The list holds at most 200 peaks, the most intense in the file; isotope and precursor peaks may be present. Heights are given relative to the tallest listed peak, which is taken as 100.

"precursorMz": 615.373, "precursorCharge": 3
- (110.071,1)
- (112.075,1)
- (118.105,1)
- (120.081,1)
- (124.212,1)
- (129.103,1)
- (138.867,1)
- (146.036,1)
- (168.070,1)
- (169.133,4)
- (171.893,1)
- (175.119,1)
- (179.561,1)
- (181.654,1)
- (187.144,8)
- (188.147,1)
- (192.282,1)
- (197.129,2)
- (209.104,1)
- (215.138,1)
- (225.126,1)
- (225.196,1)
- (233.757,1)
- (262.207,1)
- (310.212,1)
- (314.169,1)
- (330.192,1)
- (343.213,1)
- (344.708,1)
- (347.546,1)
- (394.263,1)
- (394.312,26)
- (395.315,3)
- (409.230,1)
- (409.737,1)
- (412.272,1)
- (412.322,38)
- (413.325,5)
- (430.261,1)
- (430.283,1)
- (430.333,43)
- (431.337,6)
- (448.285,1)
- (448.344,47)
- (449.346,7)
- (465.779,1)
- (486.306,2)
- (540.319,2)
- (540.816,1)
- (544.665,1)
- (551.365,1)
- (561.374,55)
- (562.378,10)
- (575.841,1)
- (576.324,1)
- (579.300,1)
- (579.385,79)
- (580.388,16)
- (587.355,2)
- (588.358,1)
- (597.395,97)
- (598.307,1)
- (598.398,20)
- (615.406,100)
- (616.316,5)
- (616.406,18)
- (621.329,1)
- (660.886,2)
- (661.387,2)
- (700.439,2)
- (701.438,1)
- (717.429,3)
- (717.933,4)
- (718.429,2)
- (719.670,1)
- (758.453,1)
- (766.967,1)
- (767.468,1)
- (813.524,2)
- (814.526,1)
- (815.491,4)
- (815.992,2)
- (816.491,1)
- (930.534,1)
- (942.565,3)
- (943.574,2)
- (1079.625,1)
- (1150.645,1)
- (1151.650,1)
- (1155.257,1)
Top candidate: TLPVLGLAHELITPTLR
Confidence: 90%
Chemical formula: C85H146N22O23
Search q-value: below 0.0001
Taxon: Mycobacterium tuberculosis
Order taken from the database: T1-L2, G6-L7, P14-L16
Peaks accounted for: a_2 (187.144), y_15(2+) (815.491), y_13(2+) M+1 (717.933), y_8 (942.565), y_13(2+) (717.429), y_15(2+) M+1 (815.992), y_7 (813.524), b_2-H2O (197.129), y_5 (587.355), y_12(2+) (660.886), y_12(2+) M+1 (661.387), y_9(2+) (540.319), y_4 (486.306), y_13(2+) M+2 (718.429), y_6 (700.439), y_8 M+1 (943.574), y_15(2+) M+2 (816.491), y_14(2+) M+1 (767.468), y_9 (1079.625), y_1 (175.119), y_9(2+) M+1 (540.816), y_7 M+1 (814.526), y_6 M+1 (701.438), b_2 (215.138), y_14(2+) (766.967), y_5 M+1 (588.358), y_14-NH3(2+) (758.453), a_2 M+1 (188.147), y_10(2+) (575.841), immonium H (110.071)

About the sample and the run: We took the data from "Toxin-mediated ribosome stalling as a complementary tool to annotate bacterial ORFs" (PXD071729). The material is from Mycobacterium tuberculosis H37Rv. Proteins were proteolysed with trypsin. MS/MS acquired on Orbitrap Eclipse.